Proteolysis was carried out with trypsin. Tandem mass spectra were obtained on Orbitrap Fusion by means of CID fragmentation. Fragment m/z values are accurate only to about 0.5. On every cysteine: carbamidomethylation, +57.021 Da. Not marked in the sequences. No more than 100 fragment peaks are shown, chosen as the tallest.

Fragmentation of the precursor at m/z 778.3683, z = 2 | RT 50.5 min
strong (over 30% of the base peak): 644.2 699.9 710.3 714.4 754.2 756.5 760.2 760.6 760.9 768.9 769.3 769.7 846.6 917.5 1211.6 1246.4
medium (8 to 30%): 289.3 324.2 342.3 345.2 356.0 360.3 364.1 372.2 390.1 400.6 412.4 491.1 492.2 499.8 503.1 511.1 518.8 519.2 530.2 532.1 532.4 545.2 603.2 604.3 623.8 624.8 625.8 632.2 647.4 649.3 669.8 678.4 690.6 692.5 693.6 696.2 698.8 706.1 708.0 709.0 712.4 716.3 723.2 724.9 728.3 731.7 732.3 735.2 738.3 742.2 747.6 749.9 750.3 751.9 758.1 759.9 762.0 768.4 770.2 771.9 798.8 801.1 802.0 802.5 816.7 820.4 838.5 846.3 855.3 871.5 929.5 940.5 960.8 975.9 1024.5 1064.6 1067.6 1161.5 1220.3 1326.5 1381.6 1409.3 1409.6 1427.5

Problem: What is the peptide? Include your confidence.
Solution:
1. KTDFFAGAADENAAK, probability 0.99

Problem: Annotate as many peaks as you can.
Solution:
- 289.3: y3
- 345.2: b3
- 492.2: b4
- 532.1: y5
- 647.4: y6
- 692.5: b6-H2O
- 710.3: b6
- 714.4: y14^2
- 769.3: p-H2O^2
- 820.4: b8-H2O
- 838.5: b8
- 846.6: y9
- 917.5: y10
- 1024.5: b10
- 1064.6: y11
- 1211.6: y12
- 1326.5: y13
- 1409.6: b14
- 1427.5: y14

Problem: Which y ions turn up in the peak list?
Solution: y3, y5, y6, y9, y10, y11, y12, y13 and y14.

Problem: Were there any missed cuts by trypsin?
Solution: Yes, 1: after K1.

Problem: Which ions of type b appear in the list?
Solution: b3, b4, b6, b8, b10 and b14.

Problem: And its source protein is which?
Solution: Nuclear migration protein nudC (AB1Y20_006413, A0AB34J353), residues 34 to 48.